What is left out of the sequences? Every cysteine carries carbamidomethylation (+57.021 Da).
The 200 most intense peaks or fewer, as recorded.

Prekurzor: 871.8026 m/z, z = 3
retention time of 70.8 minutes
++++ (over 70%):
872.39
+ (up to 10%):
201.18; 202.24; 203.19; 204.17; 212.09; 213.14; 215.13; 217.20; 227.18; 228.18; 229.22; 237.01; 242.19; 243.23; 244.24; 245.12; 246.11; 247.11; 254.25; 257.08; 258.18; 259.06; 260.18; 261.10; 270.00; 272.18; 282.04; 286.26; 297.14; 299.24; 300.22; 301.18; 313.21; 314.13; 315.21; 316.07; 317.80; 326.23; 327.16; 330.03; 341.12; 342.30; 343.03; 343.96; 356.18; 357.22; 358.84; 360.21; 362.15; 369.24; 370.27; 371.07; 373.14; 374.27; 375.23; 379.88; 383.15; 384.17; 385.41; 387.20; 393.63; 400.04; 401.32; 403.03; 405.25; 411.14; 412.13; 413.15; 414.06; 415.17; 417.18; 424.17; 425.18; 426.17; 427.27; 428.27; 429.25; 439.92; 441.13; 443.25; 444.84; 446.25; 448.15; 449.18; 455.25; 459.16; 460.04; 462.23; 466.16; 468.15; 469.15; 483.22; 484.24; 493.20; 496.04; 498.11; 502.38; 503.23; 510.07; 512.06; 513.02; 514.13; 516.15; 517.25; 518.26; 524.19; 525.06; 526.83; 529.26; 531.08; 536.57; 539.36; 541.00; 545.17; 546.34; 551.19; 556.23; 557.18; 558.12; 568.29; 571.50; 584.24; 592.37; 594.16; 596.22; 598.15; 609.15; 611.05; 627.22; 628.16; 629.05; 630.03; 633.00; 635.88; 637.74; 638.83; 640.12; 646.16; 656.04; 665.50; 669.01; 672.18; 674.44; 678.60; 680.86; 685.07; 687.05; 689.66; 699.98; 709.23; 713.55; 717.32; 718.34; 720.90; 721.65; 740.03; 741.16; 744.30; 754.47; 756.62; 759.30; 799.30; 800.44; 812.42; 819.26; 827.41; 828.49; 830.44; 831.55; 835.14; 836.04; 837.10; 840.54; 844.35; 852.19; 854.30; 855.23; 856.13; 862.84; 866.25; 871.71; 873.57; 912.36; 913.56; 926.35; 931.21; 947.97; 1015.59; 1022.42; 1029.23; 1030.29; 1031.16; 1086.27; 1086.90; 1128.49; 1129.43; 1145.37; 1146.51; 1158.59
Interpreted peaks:
y2 +LK 260.18
y4 +GE 446.25
y5 +A 517.25
y6 +E 646.16
y7 +A 717.32
y8 +L 830.44
y20(2+) 1086.27
b4 443.25
b5 +L 556.23
b15(2+) 836.04
y5 iso1 518.26
y7 iso1 718.34
y8 iso1 831.55
Top hit: DLLTLKDLSEEDINALLAEAGELK (confident)
Molecular formula: C114H193N27O42
Error: +2.4 ppm
Matched intensity: 7%
Backbone bonds with an ion: 9 of 23
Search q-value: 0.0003
Observed mass: 2612.386 Da
Stretches of unproven order: D1-T4, K6-A15, G21-E22, L23-K24

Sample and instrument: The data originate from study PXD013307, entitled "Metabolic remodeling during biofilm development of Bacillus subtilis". Sample: Bacillus subtilis subsp. subtilis NCIB 3610 = ATCC 6051 = DSM 10. Conditions of this sample: strain: NCIB 3610; material: pellicle biofilm cells; time: 32 h. enzyme=trypsin. For these spectra the fragmentation method was HCD. Fragment m/z values are accurate only to about 0.5.